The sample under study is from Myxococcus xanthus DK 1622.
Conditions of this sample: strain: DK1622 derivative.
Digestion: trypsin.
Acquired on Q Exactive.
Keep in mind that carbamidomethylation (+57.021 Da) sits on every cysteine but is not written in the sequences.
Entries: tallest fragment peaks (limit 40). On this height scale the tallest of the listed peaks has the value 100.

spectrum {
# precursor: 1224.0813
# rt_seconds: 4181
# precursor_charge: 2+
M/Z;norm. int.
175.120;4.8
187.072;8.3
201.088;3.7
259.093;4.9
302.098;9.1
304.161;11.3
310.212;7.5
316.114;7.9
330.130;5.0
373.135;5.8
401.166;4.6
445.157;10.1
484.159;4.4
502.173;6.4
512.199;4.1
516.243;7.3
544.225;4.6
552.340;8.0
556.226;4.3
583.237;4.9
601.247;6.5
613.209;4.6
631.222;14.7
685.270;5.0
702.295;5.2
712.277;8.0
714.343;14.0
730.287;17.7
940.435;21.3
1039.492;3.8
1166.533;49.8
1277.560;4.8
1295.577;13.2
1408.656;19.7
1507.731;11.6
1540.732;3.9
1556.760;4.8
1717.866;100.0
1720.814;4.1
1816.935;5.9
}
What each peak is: 175.120: y1 +R, 304.161: y2 +E, 516.243: y4 +PD, 714.343: y6 +PT, 1166.533: y10, 1295.577: y11 +E, 1408.656: y12 +L, 1717.866: y15 +PIV, 1816.935: y16 +V, 187.072: b2 +GE, 302.098: b3 +D, 373.135: b4 +A, 502.173: b5 +E, 631.222: b6 +E, 730.287: b7 +V, 940.435: b9 +PI, 1039.492: b10 +V, 1507.731: b14, 1277.560: y11-H2O, 613.209: b6-H2O, 712.277: b7-H2O, 702.295: a7, 201.088: internal AE, 259.093: internal EE, 310.212: internal VPI, 316.114: internal EDA, 330.130: internal AEE, 445.157: internal EDAE, 552.340: internal PIVLE
Candidate peptides:
#1 GEDAEEVPIVLEPEPEPTPDER: 99%
Formula: C105H163N25O42 | Precursor mass error: +3.8 ppm | Intensity explained: 89% | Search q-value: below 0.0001 | Organism: Myxococcus xanthus | Order taken from the database: G1-E2, P8-I9, P13-E14, P15-E16, P17-T18, P19-D20